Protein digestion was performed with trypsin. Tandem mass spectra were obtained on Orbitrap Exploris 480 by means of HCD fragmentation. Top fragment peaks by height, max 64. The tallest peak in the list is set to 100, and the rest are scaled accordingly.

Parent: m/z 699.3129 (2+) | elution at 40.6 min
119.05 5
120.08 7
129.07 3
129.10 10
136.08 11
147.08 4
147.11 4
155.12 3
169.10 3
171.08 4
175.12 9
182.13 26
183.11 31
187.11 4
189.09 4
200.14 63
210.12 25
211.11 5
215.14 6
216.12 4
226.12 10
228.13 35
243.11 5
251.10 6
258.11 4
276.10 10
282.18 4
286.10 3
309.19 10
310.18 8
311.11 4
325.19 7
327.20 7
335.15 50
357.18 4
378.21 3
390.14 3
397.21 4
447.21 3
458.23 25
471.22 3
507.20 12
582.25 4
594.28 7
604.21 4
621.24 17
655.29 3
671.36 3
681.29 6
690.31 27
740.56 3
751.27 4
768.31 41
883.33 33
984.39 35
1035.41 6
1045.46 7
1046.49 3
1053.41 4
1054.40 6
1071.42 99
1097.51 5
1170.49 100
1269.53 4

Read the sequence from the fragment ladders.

The 2+ precursor at m/z 699.3129 corresponds to a neutral mass of 1396.611 Da.

y series (read from the C-terminus; start 19.018, water plus a proton):
y1 175.12: +156.10 = R
y2 335.15: +160.03 = C(+57.02)
y4 507.20: +172.05 = a gap, perhaps D + G
y5 621.24: +114.04 = N
y6 768.31: +147.07 = F
y7 883.33: +115.02 = D
y8 984.39: +101.06 = T
y9 1071.42: +87.03 = S
y10 1170.49: +99.07 = V
End of the y ladder to MH+: 227.13 = a gap, perhaps A + R, or L/I + N, or Q + V

b series, read from the N-terminus, starting from a proton (1.007):
b2 228.13: +227.12 = a gap, perhaps A + R, or L/I + N, or Q + V
b3 327.20: +99.07 = V

Sequence with mass gaps: [gap 227.12]VSTDFN[gap 172.05]C[Carbamidomethyl]R.

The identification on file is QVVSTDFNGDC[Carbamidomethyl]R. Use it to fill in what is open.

- QV: calculated 227.127, observed 227.12
- GD: calculated 172.048, observed 172.05
The peptide's calculated mass is 1396.604 Da.

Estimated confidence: 99%
Fragment assignments: {"y1 +R": 175.12, "y2 +C[Carbamidomethyl]": 335.15, "y4 +GD": 507.20, "y5 +N": 621.24, "y6 +F": 768.31, "y7 +D": 883.33, "y8 +T": 984.39, "y9 +S": 1071.42, "y10 +V": 1170.49, "b2 +QV": 228.13, "b3 +V": 327.20, "y5-NH3": 604.21, "y9-H2O": 1053.41, "y9-NH3": 1054.40, "b2-H2O": 210.12, "b2-NH3": 211.11, "b3-H2O": 309.19, "b3-NH3": 310.18, "b4-NH3": 397.21, "b10-H2O": 1045.46, "a2": 200.14, "parent-H2O^2": 690.31, "int(VS-H2O)": 169.10, "int(ST-H2O)": 171.08, "int(VS)": 187.11, "int(ST)": 189.09, "imm. F": 120.08}